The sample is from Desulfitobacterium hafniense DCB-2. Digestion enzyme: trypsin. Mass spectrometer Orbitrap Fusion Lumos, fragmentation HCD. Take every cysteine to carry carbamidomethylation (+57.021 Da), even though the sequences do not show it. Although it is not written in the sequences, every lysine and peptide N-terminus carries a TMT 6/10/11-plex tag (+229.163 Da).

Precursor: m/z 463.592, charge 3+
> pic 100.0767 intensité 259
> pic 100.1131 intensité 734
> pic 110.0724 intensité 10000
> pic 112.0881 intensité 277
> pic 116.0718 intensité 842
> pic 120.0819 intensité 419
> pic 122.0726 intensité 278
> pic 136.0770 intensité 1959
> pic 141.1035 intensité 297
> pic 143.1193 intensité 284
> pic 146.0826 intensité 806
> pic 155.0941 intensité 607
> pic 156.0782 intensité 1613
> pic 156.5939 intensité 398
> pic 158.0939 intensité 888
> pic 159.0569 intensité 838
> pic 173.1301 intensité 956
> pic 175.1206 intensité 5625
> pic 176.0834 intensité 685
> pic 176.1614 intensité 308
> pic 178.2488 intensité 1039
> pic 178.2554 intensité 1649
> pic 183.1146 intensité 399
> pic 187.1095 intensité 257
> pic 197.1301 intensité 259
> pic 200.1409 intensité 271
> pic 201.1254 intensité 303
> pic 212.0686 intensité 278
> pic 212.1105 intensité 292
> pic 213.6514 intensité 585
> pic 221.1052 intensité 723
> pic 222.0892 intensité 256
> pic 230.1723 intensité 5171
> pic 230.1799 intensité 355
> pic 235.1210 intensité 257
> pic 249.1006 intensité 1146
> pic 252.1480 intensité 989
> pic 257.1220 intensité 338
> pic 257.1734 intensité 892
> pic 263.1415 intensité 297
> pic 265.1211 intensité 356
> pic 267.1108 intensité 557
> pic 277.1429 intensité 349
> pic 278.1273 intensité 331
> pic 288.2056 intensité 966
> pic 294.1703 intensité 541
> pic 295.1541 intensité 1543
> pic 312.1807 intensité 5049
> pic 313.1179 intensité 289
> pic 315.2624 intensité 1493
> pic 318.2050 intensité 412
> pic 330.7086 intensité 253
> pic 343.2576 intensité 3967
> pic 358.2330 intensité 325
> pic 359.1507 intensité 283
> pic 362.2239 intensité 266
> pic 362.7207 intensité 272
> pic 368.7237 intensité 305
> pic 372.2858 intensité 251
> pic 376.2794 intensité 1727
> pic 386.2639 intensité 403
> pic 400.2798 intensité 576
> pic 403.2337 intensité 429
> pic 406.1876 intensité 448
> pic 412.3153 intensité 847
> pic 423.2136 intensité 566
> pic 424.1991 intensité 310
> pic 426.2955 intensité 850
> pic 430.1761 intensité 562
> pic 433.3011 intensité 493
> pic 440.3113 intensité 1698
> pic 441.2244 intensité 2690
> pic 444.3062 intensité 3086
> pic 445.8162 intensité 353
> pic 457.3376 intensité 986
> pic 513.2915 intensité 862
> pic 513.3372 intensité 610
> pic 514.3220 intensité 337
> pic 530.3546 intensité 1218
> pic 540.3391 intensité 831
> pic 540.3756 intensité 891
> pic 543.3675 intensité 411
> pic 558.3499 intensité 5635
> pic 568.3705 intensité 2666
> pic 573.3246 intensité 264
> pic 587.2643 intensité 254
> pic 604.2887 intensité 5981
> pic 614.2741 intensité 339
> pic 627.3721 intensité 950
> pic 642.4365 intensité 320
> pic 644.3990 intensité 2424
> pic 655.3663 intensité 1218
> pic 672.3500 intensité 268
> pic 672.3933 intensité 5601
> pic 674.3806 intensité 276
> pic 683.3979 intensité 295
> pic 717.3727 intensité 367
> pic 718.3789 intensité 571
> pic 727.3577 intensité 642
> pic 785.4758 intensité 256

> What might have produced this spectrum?
LTNNIYEHR - near certain

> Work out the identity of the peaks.
175.1206  y1 +R
312.1807  y2 +H
156.5939  y2^2+
441.2244  y3 +E
604.2887  y4 +Y
717.3727  y5 +I
343.2576  b1 +L
444.3062  b2 +T
558.3499  b3 +N
672.3933  b4 +N
785.4758  b5 +I
158.0939  y1-17
294.1703  y2-18
295.1541  y2-17
423.2136  y3-18
424.1991  y3-17
212.1105  y3-18^2+
587.2643  y4-17
426.2955  b2-18
540.3391  b3-18
655.3663  b4-17
315.2624  a1
530.3546  a3
644.3990  a4
249.1006  internal EH-18
267.1108  internal EH
430.1761  internal YEH
110.0724  imm H
112.0881  imm R-17
136.0770  imm Y
230.1723  whole tag